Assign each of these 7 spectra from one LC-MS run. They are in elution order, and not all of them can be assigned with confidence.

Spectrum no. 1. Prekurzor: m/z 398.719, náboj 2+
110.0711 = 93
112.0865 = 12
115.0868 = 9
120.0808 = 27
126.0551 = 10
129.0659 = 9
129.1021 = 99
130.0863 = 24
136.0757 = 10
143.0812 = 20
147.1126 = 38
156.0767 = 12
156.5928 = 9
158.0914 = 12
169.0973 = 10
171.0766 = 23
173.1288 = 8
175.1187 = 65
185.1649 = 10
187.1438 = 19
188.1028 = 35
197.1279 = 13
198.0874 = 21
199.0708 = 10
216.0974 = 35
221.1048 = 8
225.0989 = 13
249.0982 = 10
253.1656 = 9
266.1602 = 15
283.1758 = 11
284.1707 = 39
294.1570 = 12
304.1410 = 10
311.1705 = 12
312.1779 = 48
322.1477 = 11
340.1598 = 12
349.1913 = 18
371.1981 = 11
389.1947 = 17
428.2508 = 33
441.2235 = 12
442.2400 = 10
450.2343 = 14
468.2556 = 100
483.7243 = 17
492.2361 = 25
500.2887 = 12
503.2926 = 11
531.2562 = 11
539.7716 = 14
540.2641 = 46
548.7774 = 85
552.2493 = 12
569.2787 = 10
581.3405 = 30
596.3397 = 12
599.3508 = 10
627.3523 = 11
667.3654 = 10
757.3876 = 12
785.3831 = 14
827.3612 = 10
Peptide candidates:
1. NTLPSHK | favoured
2. QSISPHK | outside chance
Another sequence also explains some of the peaks.
Fragment annotation under the best match:
110.0711 = 93 [Imm-H]
112.0865 = 12 [?]
115.0868 = 9 [?]
120.0808 = 27 [?]
126.0551 = 10 [?]
129.0659 = 9 [?]
129.1021 = 99 [y1-H2O]
130.0863 = 24 [y1-NH3]
136.0757 = 10 [?]
143.0812 = 20 [?]
147.1126 = 38 [y1]
156.0767 = 12 [?]
156.5928 = 9 [?]
158.0914 = 12 [?]
169.0973 = 10 [?]
171.0766 = 23 [?]
173.1288 = 8 [?]
175.1187 = 65 [?]
185.1649 = 10 [?]
187.1438 = 19 [?]
188.1028 = 35 [a2]
197.1279 = 13 [?]
198.0874 = 21 [b2-H2O]
199.0708 = 10 [b2-NH3]
216.0974 = 35 [b2]
221.1048 = 8 [?]
225.0989 = 13 [?]
249.0982 = 10 [?]
253.1656 = 9 [?]
266.1602 = 15 [y2-H2O]
283.1758 = 11 [?]
284.1707 = 39 [y2]
294.1570 = 12 [?]
304.1410 = 10 [internal PSH-H2O]
311.1705 = 12 [b3-H2O]
312.1779 = 48 [?]
322.1477 = 11 [internal PSH]
340.1598 = 12 [?]
349.1913 = 18 [?]
371.1981 = 11 [?]
389.1947 = 17 [?]
428.2508 = 33 [?]
441.2235 = 12 [?]
442.2400 = 10 [?]
450.2343 = 14 [?]
468.2556 = 100 [y4]
483.7243 = 17 [?]
492.2361 = 25 [?]
500.2887 = 12 [?]
503.2926 = 11 [?]
531.2562 = 11 [?]
539.7716 = 14 [?]
540.2641 = 46 [?]
548.7774 = 85 [?]
552.2493 = 12 [?]
569.2787 = 10 [?]
581.3405 = 30 [y5]
596.3397 = 12 [?]
599.3508 = 10 [?]
627.3523 = 11 [?]
667.3654 = 10 [?]
757.3876 = 12 [?]
785.3831 = 14 [?]
827.3612 = 10 [?]

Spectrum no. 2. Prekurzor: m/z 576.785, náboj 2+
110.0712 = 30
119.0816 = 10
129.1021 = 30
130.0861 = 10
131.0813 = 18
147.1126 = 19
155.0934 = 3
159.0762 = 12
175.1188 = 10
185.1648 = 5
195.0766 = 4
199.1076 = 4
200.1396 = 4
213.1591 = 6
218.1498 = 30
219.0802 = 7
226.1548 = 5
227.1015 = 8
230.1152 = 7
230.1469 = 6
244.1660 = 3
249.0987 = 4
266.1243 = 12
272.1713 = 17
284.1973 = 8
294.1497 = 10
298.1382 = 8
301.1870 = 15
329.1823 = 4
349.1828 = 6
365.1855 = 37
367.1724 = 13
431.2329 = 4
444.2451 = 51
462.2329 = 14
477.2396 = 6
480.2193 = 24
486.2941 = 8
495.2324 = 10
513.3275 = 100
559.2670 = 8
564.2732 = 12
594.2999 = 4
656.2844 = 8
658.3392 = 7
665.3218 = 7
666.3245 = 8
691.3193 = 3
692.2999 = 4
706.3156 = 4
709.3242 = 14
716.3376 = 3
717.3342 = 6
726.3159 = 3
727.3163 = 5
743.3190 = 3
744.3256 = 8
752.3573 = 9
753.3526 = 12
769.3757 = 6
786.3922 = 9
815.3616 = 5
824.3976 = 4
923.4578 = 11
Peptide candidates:
1. TQHQVDPEAK | secure
Theoretical neutral mass: 1151.5571 Da; Bonds covered: 7 of 9
Fragment annotation:
110.0712 = 30 [Imm-H]
119.0816 = 10 [?]
129.1021 = 30 [y1-H2O]
130.0861 = 10 [y1-NH3]
131.0813 = 18 [?]
147.1126 = 19 [y1]
155.0934 = 3 [?]
159.0762 = 12 [?]
175.1188 = 10 [?]
185.1648 = 5 [?]
195.0766 = 4 [?]
199.1076 = 4 [?]
200.1396 = 4 [y2-H2O]
213.1591 = 6 [?]
218.1498 = 30 [y2]
219.0802 = 7 [?]
226.1548 = 5 [?]
227.1015 = 8 [?]
230.1152 = 7 [b2]
230.1469 = 6 [?]
244.1660 = 3 [?]
249.0987 = 4 [?]
266.1243 = 12 [?]
272.1713 = 17 [?]
284.1973 = 8 [?]
294.1497 = 10 [?]
298.1382 = 8 [internal PEA]
301.1870 = 15 [?]
329.1823 = 4 [y3-H2O]
349.1828 = 6 [?]
365.1855 = 37 [?]
367.1724 = 13 [b3]
431.2329 = 4 [?]
444.2451 = 51 [y4]
462.2329 = 14 [y8²⁺]
477.2396 = 6 [?]
480.2193 = 24 [internal HQVD]
486.2941 = 8 [?]
495.2324 = 10 [b4]
513.3275 = 100 [?]
559.2670 = 8 [y5]
564.2732 = 12 [?]
594.2999 = 4 [b5]
656.2844 = 8 [?]
658.3392 = 7 [y6]
665.3218 = 7 [?]
666.3245 = 8 [?]
691.3193 = 3 [b6-H2O]
692.2999 = 4 [b6-NH3]
706.3156 = 4 [?]
709.3242 = 14 [b6]
716.3376 = 3 [?]
717.3342 = 6 [?]
726.3159 = 3 [?]
727.3163 = 5 [?]
743.3190 = 3 [?]
744.3256 = 8 [?]
752.3573 = 9 [?]
753.3526 = 12 [?]
769.3757 = 6 [y7-NH3]
786.3922 = 9 [y7]
815.3616 = 5 [?]
824.3976 = 4 [?]
923.4578 = 11 [y8]
Probable co-eluting peptide: SAPKEDDASASTSQSSR, charge 3, m/z 575.26; its peaks: b2 159.08; y1 175.12; y3 349.18; y4 477.24; y5 564.27; y6 665.32; b7 743.32; y7 752.36

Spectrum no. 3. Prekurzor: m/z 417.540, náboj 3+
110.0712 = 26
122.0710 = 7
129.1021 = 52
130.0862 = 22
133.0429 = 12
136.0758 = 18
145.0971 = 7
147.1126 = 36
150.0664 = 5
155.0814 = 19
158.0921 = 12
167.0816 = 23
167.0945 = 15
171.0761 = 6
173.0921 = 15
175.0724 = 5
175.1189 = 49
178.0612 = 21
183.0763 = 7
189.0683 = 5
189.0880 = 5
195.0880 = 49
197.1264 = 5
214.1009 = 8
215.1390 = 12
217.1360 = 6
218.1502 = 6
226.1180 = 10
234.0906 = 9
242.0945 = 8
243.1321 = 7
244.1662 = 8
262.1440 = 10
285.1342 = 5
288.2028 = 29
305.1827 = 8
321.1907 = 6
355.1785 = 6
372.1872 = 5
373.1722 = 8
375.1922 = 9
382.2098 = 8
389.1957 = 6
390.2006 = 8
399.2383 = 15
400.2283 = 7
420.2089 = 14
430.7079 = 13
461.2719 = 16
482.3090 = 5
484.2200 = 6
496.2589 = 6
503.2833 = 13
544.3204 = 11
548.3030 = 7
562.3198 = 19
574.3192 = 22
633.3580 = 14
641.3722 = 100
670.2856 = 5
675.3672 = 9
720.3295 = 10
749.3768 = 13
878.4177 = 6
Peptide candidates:
1. QMLESNKDSAK | secure
Theoretical neutral mass: 1249.5973 Da; Bonds covered: 8 of 10
Fragment annotation:
110.0712 = 26 [?]
122.0710 = 7 [?]
129.1021 = 52 [y1-H2O]
130.0862 = 22 [y1-NH3]
133.0429 = 12 [?]
136.0758 = 18 [?]
145.0971 = 7 [?]
147.1126 = 36 [y1]
150.0664 = 5 [?]
155.0814 = 19 [?]
158.0921 = 12 [?]
167.0816 = 23 [?]
167.0945 = 15 [?]
171.0761 = 6 [?]
173.0921 = 15 [?]
175.0724 = 5 [?]
175.1189 = 49 [?]
178.0612 = 21 [?]
183.0763 = 7 [?]
189.0683 = 5 [?]
189.0880 = 5 [?]
195.0880 = 49 [?]
197.1264 = 5 [?]
214.1009 = 8 [?]
215.1390 = 12 [?]
217.1360 = 6 [?]
218.1502 = 6 [y2]
226.1180 = 10 [?]
234.0906 = 9 [?]
242.0945 = 8 [b2-H2O]
243.1321 = 7 [?]
244.1662 = 8 [?]
262.1440 = 10 [?]
285.1342 = 5 [?]
288.2028 = 29 [?]
305.1827 = 8 [y3]
321.1907 = 6 [?]
355.1785 = 6 [b3-H2O]
372.1872 = 5 [?]
373.1722 = 8 [?]
375.1922 = 9 [y7²⁺]
382.2098 = 8 [?]
389.1957 = 6 [?]
390.2006 = 8 [?]
399.2383 = 15 [?]
400.2283 = 7 [?]
420.2089 = 14 [y4]
430.7079 = 13 [y8-H2O²⁺]
461.2719 = 16 [?]
482.3090 = 5 [?]
484.2200 = 6 [b4-H2O]
496.2589 = 6 [y9²⁺]
503.2833 = 13 [?]
544.3204 = 11 [?]
548.3030 = 7 [y5]
562.3198 = 19 [?]
574.3192 = 22 [?]
633.3580 = 14 [?]
641.3722 = 100 [?]
670.2856 = 5 [?]
675.3672 = 9 [?]
720.3295 = 10 [?]
749.3768 = 13 [y7]
878.4177 = 6 [y8]
Probable co-eluting peptide: EAATSNLK, charge 2, m/z 417.22; its peaks: b4 373.17; y4 461.27; y5 562.32; y6 633.36

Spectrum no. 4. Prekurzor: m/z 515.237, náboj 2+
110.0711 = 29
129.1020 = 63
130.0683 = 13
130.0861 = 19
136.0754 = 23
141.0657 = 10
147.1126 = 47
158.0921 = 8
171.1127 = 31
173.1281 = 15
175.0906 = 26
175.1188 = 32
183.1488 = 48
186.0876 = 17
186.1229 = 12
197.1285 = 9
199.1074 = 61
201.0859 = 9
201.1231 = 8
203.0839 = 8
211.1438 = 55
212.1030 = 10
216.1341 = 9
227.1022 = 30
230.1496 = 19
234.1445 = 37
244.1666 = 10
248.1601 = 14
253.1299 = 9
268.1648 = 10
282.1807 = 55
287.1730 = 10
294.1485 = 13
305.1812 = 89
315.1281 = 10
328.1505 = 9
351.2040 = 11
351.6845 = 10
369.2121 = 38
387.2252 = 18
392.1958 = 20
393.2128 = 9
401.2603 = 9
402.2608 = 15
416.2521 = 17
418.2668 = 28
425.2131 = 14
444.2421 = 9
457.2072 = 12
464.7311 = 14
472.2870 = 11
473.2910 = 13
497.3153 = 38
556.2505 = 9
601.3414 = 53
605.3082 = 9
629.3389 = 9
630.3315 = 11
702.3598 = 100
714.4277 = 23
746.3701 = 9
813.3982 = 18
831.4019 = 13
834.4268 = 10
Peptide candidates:
1. MAQELYM(ox)K | probable
Theoretical neutral mass: 1028.4671 Da; Bonds covered: 4 of 7
Fragment annotation:
110.0711 = 29 [?]
129.1020 = 63 [y1-H2O]
130.0683 = 13 [?]
130.0861 = 19 [y1-NH3]
136.0754 = 23 [Imm-Y]
141.0657 = 10 [?]
147.1126 = 47 [y1]
158.0921 = 8 [?]
171.1127 = 31 [?]
173.1281 = 15 [?]
175.0906 = 26 [a2]
175.1188 = 32 [?]
183.1488 = 48 [?]
186.0876 = 17 [?]
186.1229 = 12 [?]
197.1285 = 9 [?]
199.1074 = 61 [?]
201.0859 = 9 [?]
201.1231 = 8 [?]
203.0839 = 8 [b2]
211.1438 = 55 [?]
212.1030 = 10 [?]
216.1341 = 9 [?]
227.1022 = 30 [?]
230.1496 = 19 [y2-CH4SO]
234.1445 = 37 [?]
244.1666 = 10 [?]
248.1601 = 14 [?]
253.1299 = 9 [?]
268.1648 = 10 [?]
282.1807 = 55 [?]
287.1730 = 10 [?]
294.1485 = 13 [y2]
305.1812 = 89 [?]
315.1281 = 10 [?]
328.1505 = 9 [?]
351.2040 = 11 [?]
351.6845 = 10 [?]
369.2121 = 38 [?]
387.2252 = 18 [?]
392.1958 = 20 [?]
393.2128 = 9 [y3-CH4SO]
401.2603 = 9 [?]
402.2608 = 15 [?]
416.2521 = 17 [?]
418.2668 = 28 [?]
425.2131 = 14 [?]
444.2421 = 9 [?]
457.2072 = 12 [y3]
464.7311 = 14 [?]
472.2870 = 11 [?]
473.2910 = 13 [?]
497.3153 = 38 [?]
556.2505 = 9 [b5-NH3]
601.3414 = 53 [?]
605.3082 = 9 [?]
629.3389 = 9 [?]
630.3315 = 11 [?]
702.3598 = 100 [?]
714.4277 = 23 [?]
746.3701 = 9 [?]
813.3982 = 18 [?]
831.4019 = 13 [?]
834.4268 = 10 [?]
Probable co-eluting peptide: TPEPNVNMK, charge 2, m/z 515.25; its peaks: b2 199.11; b3 328.15; y3 392.20; y5 605.31; y6 702.36; y7 831.40

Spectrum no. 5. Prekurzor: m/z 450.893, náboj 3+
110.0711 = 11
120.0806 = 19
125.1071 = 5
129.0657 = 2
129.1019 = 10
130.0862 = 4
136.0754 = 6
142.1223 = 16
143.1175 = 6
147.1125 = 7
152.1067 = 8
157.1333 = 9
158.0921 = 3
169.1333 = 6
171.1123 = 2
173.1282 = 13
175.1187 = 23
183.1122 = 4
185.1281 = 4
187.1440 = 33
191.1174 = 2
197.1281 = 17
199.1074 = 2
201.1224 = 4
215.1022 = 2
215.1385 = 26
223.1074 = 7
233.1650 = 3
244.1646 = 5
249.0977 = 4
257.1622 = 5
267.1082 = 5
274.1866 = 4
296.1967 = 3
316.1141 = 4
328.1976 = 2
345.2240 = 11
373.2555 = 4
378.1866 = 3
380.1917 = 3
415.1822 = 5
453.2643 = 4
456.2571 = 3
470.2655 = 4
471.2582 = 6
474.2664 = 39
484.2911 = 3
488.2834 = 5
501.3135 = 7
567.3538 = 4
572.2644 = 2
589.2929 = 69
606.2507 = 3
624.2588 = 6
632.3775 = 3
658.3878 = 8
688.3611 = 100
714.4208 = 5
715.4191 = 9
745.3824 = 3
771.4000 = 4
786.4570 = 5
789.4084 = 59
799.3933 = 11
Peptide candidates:
1. EHIEDPEQVVR | probable
Theoretical neutral mass: 1349.6575 Da; Bonds covered: 7 of 10
Fragment annotation:
110.0711 = 11 [Imm-H]
120.0806 = 19 [?]
125.1071 = 5 [?]
129.0657 = 2 [?]
129.1019 = 10 [?]
130.0862 = 4 [?]
136.0754 = 6 [?]
142.1223 = 16 [?]
143.1175 = 6 [?]
147.1125 = 7 [?]
152.1067 = 8 [?]
157.1333 = 9 [?]
158.0921 = 3 [y1-NH3]
169.1333 = 6 [?]
171.1123 = 2 [?]
173.1282 = 13 [?]
175.1187 = 23 [y1]
183.1122 = 4 [?]
185.1281 = 4 [?]
187.1440 = 33 [?]
191.1174 = 2 [?]
197.1281 = 17 [?]
199.1074 = 2 [?]
201.1224 = 4 [?]
215.1022 = 2 [?]
215.1385 = 26 [?]
223.1074 = 7 [?]
233.1650 = 3 [?]
244.1646 = 5 [?]
249.0977 = 4 [b2-H2O]
257.1622 = 5 [y2-NH3]
267.1082 = 5 [b2]
274.1866 = 4 [y2]
296.1967 = 3 [?]
316.1141 = 4 [?]
328.1976 = 2 [?]
345.2240 = 11 [?]
373.2555 = 4 [y3]
378.1866 = 3 [?]
380.1917 = 3 [b3]
415.1822 = 5 [?]
453.2643 = 4 [?]
456.2571 = 3 [?]
470.2655 = 4 [?]
471.2582 = 6 [?]
474.2664 = 39 [?]
484.2911 = 3 [y4-NH3]
488.2834 = 5 [?]
501.3135 = 7 [y4]
567.3538 = 4 [?]
572.2644 = 2 [?]
589.2929 = 69 [?]
606.2507 = 3 [b5-H2O]
624.2588 = 6 [b5]
632.3775 = 3 [?]
658.3878 = 8 [?]
688.3611 = 100 [?]
714.4208 = 5 [?]
715.4191 = 9 [?]
745.3824 = 3 [?]
771.4000 = 4 [?]
786.4570 = 5 [?]
789.4084 = 59 [?]
799.3933 = 11 [?]

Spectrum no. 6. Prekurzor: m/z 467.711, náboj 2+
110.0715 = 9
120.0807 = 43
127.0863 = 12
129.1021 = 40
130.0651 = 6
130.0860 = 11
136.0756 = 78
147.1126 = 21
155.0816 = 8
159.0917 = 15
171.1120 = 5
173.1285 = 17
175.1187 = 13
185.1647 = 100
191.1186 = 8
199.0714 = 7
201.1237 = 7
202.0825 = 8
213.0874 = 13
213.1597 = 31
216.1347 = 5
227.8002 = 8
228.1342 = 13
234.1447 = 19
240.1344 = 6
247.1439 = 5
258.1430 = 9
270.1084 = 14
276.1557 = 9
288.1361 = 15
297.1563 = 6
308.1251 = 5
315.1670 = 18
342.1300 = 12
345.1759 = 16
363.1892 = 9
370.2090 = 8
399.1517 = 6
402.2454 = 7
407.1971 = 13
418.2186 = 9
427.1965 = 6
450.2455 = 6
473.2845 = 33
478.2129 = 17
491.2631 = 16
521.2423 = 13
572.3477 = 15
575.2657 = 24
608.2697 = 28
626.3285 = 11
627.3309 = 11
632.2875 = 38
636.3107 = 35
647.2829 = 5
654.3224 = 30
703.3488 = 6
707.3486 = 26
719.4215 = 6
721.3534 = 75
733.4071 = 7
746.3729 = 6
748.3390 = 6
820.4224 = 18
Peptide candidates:
1. WTNDGWR | uncertain
2. PDELMDSK | outside chance
Another sequence also explains some of the peaks.
Fragment annotation under the best match:
110.0715 = 9 [?]
120.0807 = 43 [?]
127.0863 = 12 [?]
129.1021 = 40 [?]
130.0651 = 6 [?]
130.0860 = 11 [?]
136.0756 = 78 [?]
147.1126 = 21 [?]
155.0816 = 8 [?]
159.0917 = 15 [Imm-W]
171.1120 = 5 [?]
173.1285 = 17 [?]
175.1187 = 13 [y1]
185.1647 = 100 [?]
191.1186 = 8 [?]
199.0714 = 7 [?]
201.1237 = 7 [?]
202.0825 = 8 [?]
213.0874 = 13 [?]
213.1597 = 31 [?]
216.1347 = 5 [?]
227.8002 = 8 [?]
228.1342 = 13 [?]
234.1447 = 19 [?]
240.1344 = 6 [?]
247.1439 = 5 [?]
258.1430 = 9 [?]
270.1084 = 14 [?]
276.1557 = 9 [?]
288.1361 = 15 [b2]
297.1563 = 6 [?]
308.1251 = 5 [?]
315.1670 = 18 [?]
342.1300 = 12 [?]
345.1759 = 16 [?]
363.1892 = 9 [?]
370.2090 = 8 [?]
399.1517 = 6 [?]
402.2454 = 7 [?]
407.1971 = 13 [?]
418.2186 = 9 [y3]
427.1965 = 6 [?]
450.2455 = 6 [?]
473.2845 = 33 [?]
478.2129 = 17 [?]
491.2631 = 16 [?]
521.2423 = 13 [?]
572.3477 = 15 [?]
575.2657 = 24 [?]
608.2697 = 28 [?]
626.3285 = 11 [?]
627.3309 = 11 [?]
632.2875 = 38 [?]
636.3107 = 35 [?]
647.2829 = 5 [y5]
654.3224 = 30 [?]
703.3488 = 6 [?]
707.3486 = 26 [?]
719.4215 = 6 [?]
721.3534 = 75 [?]
733.4071 = 7 [?]
746.3729 = 6 [?]
748.3390 = 6 [y6]
820.4224 = 18 [?]
Probable co-eluting peptide: KAFSGYLGPDESK, charge 3, m/z 466.90; its peaks: y1 147.11; y2 234.14; y3 363.19; y4 478.21; b5 491.26; y5 575.27; y6 632.29; b6 654.32

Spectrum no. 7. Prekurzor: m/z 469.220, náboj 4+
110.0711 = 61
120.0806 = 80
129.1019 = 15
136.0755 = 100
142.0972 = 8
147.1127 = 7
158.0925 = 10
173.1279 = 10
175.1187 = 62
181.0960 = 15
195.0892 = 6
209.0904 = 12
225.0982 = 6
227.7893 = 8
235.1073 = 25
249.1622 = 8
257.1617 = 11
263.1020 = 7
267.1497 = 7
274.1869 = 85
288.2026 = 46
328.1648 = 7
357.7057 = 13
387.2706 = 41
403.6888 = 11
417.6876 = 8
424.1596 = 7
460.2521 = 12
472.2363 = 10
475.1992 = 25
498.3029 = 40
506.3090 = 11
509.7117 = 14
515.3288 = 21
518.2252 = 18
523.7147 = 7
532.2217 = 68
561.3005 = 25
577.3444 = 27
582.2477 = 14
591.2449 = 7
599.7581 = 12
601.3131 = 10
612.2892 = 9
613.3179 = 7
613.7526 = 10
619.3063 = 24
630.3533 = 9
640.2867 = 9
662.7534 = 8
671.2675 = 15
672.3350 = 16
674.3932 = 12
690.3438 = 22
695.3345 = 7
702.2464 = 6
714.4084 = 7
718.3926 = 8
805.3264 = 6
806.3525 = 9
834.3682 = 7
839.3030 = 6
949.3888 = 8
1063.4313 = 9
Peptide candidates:
1. EPFFHGHDNYDQLVR | probable
Theoretical neutral mass: 1872.8543 Da; Bonds covered: 5 of 14
Fragment annotation:
110.0711 = 61 [Imm-H]
120.0806 = 80 [Imm-F]
129.1019 = 15 [?]
136.0755 = 100 [Imm-Y]
142.0972 = 8 [?]
147.1127 = 7 [?]
158.0925 = 10 [y1-NH3]
173.1279 = 10 [?]
175.1187 = 62 [y1]
181.0960 = 15 [?]
195.0892 = 6 [internal HG]
209.0904 = 12 [b2-H2O]
225.0982 = 6 [?]
227.7893 = 8 [?]
235.1073 = 25 [?]
249.1622 = 8 [?]
257.1617 = 11 [y2-NH3]
263.1020 = 7 [?]
267.1497 = 7 [?]
274.1869 = 85 [y2]
288.2026 = 46 [?]
328.1648 = 7 [?]
357.7057 = 13 [?]
387.2706 = 41 [y3]
403.6888 = 11 [?]
417.6876 = 8 [b7-H2O²⁺]
424.1596 = 7 [internal GHDN]
460.2521 = 12 [?]
472.2363 = 10 [?]
475.1992 = 25 [b8-H2O²⁺]
498.3029 = 40 [y4-NH3]
506.3090 = 11 [?]
509.7117 = 14 [?]
515.3288 = 21 [y4]
518.2252 = 18 [?]
523.7147 = 7 [?]
532.2217 = 68 [b9-H2O²⁺]
561.3005 = 25 [?]
577.3444 = 27 [?]
582.2477 = 14 [?]
591.2449 = 7 [?]
599.7581 = 12 [?]
601.3131 = 10 [?]
612.2892 = 9 [?]
613.3179 = 7 [?]
613.7526 = 10 [b10-H2O²⁺]
619.3063 = 24 [?]
630.3533 = 9 [y5]
640.2867 = 9 [b5-H2O]
662.7534 = 8 [?]
671.2675 = 15 [b11-H2O²⁺]
672.3350 = 16 [?]
674.3932 = 12 [?]
690.3438 = 22 [?]
695.3345 = 7 [?]
702.2464 = 6 [?]
714.4084 = 7 [?]
718.3926 = 8 [?]
805.3264 = 6 [?]
806.3525 = 9 [?]
834.3682 = 7 [b7-H2O]
839.3030 = 6 [?]
949.3888 = 8 [b8-H2O]
1063.4313 = 9 [b9-H2O]
Probable co-eluting peptide: KLDDFVETGDIR, charge 3, m/z 469.91; its peaks: y2 288.20; y4 460.25; b4 472.24; y5 561.30; b5 619.31; y6 690.34

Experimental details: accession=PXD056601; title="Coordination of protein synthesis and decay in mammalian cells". The sample was taken from Mus musculus. FASP digestion (TCEP reduction, iodoacetamide alkylation, trypsin/LysC), C18 StageTip desalting; nanoLC on 50 cm C18 column, 150 min gradient, Orbitrap Exploris 480, data-dependent HCD acquisition, label-free quantification. For digestion, trypsin was used. Which instrument and fragmentation? Orbitrap Exploris 480 and HCD.